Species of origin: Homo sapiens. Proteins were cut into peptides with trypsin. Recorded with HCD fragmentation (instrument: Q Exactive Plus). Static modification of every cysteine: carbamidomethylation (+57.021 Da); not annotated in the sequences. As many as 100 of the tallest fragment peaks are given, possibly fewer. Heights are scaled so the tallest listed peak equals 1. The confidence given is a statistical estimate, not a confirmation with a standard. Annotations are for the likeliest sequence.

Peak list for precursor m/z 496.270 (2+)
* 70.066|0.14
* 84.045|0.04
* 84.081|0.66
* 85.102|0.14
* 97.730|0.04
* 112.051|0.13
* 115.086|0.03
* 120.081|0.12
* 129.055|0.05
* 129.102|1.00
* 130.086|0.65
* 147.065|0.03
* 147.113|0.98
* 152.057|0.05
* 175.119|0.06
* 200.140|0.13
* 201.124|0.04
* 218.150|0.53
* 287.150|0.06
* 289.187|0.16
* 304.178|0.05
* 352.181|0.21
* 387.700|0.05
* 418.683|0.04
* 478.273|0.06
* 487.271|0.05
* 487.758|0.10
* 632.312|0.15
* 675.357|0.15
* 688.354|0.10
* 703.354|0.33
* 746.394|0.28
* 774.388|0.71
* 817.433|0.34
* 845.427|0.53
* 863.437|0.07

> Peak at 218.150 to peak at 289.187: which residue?
Peak-to-peak difference 71.037; matches alanine (A), residue mass 71.037.

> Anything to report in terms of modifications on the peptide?
Nope.

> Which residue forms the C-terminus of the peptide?
Lysine (K)

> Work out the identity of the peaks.
y1 +K (147.113), y2 +A (218.150), y3 +A (289.187), y7 (688.354), b2 +FR (304.178), b5 +EQA (632.312), b6 +A (703.354), b6(2+) (352.181), b7 +A (774.388), b7(2+) (387.700), b8 +A (845.427), y1-H2O (129.102), y1-NH3 (130.086), y2-H2O (200.140), y2-NH3 (201.124), b2-NH3 (287.150), a6 (675.357), a7 (746.394), a8 (817.433), p-H2O(2+) (487.271), p-NH3(2+) (487.758), immonium E-H2O (84.045), immonium K-NH3 (84.081), immonium F (120.081)

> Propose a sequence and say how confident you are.
#1 FREQAAAAK, probability 99%

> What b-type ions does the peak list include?
b2, b5, b6, b7 and b8.

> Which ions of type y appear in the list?
y1, y2, y3 and y7.

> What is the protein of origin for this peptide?
CapZ-interacting protein (RCSD1, Q6JBY9), residues 27 to 35.